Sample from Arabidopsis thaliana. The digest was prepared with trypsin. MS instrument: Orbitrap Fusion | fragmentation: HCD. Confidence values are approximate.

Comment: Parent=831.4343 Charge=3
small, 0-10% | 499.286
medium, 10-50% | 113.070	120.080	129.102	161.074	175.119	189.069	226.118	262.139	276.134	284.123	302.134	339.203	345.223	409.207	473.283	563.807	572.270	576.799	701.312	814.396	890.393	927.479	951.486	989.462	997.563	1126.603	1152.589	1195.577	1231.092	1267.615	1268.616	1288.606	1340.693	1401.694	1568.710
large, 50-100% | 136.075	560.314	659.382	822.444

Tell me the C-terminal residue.
Lysine, written K.

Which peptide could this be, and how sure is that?
KKPTLNSLDEVDPQLLEYFDK (confidence 99%)

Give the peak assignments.
120.080 is imm. F, 129.102 is b2^2+, 136.075 is imm. Y, 262.139 is y2, 339.203 is int(PQL), 409.207 is y3, 499.286 is b9^2+, 563.807 is b10^2+, 572.270 is y4, 576.799 is y9^2+, 701.312 is y5, 814.396 is y6, 927.479 is y7, 997.563 is b9, 1126.603 is b10, 1152.589 is y9, 1267.615 is y10, 1268.616 is y10 13C, 1340.693 is b12
Looks chimeric with: GMVDSVFQAPMGTGTHHAVLSSYEYVSQGLR (4+), giving 175.119 is y1, 189.069 is b2, 345.223 is y3, 473.283 is y4, 560.314 is y5, 659.382 is y6, 822.444 is y7, 951.486 is y8, 1288.606 is y11, 1401.694 is y12